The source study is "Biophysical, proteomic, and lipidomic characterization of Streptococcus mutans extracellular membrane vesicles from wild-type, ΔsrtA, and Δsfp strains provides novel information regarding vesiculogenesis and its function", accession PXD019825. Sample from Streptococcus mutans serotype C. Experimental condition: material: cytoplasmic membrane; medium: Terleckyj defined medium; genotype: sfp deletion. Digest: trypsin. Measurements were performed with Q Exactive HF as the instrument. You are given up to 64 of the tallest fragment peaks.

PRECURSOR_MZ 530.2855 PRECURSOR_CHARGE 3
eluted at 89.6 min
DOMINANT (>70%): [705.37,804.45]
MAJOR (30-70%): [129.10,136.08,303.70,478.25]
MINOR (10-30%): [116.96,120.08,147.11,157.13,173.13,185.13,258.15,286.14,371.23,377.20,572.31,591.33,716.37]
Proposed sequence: LDGIESAVVNLTTEK, 99%
Modified residues: none | Calculated monoisotopic mass: 1587.8356 Da | Error: -0.6 ppm | Cleavages seen: 7 of 14 | Observed mass: 1587.835 Da | Order taken from the database: L1-G3, I4-V8, T13-E14
Labelled peaks:
129.10: y1-18
147.11: y1
258.15: a3
286.14: b3
377.20: y3
478.25: y4
591.33: y5
705.37: y6
804.45: y7